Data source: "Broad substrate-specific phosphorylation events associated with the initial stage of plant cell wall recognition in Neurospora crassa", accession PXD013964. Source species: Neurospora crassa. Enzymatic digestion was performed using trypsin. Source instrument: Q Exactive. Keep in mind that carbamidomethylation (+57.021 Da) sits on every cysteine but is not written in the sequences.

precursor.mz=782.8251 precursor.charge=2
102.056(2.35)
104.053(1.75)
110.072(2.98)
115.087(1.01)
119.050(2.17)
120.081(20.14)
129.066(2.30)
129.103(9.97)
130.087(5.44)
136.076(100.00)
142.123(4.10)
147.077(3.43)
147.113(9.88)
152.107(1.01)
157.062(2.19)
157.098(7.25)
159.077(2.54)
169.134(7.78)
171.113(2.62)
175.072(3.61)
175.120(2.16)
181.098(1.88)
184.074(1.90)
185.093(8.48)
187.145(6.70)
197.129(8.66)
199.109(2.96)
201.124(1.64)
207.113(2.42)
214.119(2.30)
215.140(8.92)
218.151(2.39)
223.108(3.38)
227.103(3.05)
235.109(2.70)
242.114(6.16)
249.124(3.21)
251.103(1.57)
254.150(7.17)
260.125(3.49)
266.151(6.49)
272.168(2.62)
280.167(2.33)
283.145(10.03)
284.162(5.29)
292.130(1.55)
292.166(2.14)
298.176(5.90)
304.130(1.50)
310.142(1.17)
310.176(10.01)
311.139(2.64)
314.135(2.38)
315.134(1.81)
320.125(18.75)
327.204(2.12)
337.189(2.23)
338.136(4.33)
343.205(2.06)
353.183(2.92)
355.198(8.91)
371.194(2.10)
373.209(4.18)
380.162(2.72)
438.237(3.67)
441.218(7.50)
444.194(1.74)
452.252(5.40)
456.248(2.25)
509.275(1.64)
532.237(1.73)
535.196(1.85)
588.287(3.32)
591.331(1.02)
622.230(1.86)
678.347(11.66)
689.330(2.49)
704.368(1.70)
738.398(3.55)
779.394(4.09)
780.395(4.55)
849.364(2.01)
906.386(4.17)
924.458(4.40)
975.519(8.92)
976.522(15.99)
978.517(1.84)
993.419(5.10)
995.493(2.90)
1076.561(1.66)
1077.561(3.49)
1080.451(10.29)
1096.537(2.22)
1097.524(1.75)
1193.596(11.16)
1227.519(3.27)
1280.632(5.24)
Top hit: SSYFSSGCTFMYK
How sure: 0.99
Formula: C70H97N15O22S2; Calculated monoisotopic mass: 1563.6374 Da; Mass error: -1.1 ppm; Backbone bonds with an ion: 11 of 12; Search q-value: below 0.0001; From protein: Uncharacterized protein (NCU02399, Q7S4N6); Residues: 261-273; Protein's organism: Neurospora crassa; Neutral mass: 1563.636 Da; Order not shown by the fragments: none
Annotation: 147.11 [y1+], 310.18 [y2+], 441.22 [y3+], 588.29 [y4+], 689.33 [y5+], 849.36 [y6+], 906.39 [y7+], 993.42 [y8+], 1080.45 [y9+], 1227.52 [y10+], 175.07 [b2+], 338.14 [b3+], 129.10 [y1-H2O+], 130.09 [y1-NH3+], 292.17 [y2-H2O+], 157.06 [b2-H2O+], 320.13 [b3-H2O+], 147.08 [a2+], 310.14 [a3+], 207.11 [int(FS-CO)], 223.11 [int(SY-CO)], 235.11 [int(FS)], 249.12 [int(TF)], 251.10 [int(SY)], 283.15 [int(YF-CO)], 311.14 [int(YF)], 380.16 [int(TFM)], 104.05 [imm. M], 120.08 [imm. F], 136.08 [imm. Y]